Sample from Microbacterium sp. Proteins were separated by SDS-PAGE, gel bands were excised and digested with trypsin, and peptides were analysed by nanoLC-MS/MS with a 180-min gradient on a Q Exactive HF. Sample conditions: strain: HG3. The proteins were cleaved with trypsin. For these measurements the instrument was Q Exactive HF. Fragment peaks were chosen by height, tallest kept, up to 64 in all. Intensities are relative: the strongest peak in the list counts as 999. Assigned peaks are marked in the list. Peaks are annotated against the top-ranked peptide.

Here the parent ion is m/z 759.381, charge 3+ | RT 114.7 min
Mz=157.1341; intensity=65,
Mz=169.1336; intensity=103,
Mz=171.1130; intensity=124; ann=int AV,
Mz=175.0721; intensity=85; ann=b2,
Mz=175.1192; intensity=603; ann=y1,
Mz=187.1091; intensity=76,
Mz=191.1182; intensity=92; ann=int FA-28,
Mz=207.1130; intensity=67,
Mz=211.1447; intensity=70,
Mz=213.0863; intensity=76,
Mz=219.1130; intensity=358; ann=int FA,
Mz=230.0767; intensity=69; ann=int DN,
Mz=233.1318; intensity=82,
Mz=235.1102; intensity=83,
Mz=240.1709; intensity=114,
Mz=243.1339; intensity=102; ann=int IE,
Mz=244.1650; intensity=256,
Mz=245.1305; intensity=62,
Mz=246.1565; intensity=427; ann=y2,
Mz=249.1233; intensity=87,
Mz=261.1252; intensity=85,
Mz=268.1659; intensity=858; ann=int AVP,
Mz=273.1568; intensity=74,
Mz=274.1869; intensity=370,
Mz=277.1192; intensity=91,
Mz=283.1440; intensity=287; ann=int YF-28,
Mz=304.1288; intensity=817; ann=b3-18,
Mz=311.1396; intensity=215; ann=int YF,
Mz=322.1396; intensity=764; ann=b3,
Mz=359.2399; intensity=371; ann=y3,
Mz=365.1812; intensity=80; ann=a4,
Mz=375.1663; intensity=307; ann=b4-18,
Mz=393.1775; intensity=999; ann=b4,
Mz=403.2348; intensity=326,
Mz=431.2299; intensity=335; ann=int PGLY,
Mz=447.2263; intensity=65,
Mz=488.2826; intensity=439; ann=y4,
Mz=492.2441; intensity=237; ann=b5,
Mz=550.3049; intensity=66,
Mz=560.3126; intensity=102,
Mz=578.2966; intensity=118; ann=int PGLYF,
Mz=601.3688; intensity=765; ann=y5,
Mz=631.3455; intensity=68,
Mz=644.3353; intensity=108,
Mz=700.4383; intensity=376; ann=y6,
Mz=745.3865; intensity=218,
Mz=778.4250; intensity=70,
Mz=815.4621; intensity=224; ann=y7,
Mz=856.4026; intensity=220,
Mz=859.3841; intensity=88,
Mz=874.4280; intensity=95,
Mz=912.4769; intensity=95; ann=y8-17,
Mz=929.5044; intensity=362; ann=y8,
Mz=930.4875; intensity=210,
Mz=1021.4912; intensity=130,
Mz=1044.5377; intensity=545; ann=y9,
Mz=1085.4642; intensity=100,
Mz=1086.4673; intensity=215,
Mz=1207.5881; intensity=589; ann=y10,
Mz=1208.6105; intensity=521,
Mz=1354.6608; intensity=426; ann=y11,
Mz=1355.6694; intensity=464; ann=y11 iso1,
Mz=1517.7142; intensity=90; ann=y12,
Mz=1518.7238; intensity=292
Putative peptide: SSFAVPGLYFYDNDVIEIAR
Est. probability: 99%
PTMs: none
Theoretical neutral mass: 2275.1161 Da
Share of listed intensity explained: 71%
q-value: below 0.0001
Precursor neutral mass: 2275.121 Da